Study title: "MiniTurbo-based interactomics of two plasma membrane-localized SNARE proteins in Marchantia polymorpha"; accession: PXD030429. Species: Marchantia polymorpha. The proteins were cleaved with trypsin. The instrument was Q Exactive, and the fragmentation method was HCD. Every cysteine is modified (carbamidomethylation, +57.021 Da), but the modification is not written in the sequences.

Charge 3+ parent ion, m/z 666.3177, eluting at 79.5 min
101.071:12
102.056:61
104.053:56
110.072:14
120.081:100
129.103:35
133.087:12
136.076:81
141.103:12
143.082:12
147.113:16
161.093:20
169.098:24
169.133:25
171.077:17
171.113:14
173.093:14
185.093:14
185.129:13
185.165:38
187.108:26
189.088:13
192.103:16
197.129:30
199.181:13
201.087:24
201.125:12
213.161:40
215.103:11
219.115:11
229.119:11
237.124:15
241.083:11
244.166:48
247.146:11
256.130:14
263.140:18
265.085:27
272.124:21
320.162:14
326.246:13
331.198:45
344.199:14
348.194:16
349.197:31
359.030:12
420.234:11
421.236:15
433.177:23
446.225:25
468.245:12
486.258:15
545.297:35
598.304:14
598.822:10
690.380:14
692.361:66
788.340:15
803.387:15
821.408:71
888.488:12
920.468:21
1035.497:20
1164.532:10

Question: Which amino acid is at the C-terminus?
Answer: That is lysine (K).

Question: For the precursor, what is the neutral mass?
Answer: 1995.931 Da = 3 × (m/z − 1.00728).

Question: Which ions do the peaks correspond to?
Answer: 147.113 y_1, 244.166 y_2, 331.198 y_3, 446.225 y_4, 545.297 y_5, 692.361 y_6, 821.408 y_7, 920.468 y_8, 1035.497 y_9, 1164.532 y_10, 189.088 b_2, 486.258 b_5, 129.103 y_1-H2O, 215.103 y_4-NH3++, 803.387 y_7-H2O, 171.077 b_2-H2O, 272.124 b_3-H2O, 468.245 b_5-H2O, 161.093 a_2, 344.199 int PVF, 102.056 immonium E, 120.081 immonium F

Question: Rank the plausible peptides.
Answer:
- TSTPVFAEEDVEFVDSPK (0.99)

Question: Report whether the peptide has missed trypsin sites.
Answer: No, none.

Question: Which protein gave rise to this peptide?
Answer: Uncharacterized protein (AXG93_938s1040, A0A176VRJ9), residues 1931 to 1948 (other genes whose proteins hold it: 1).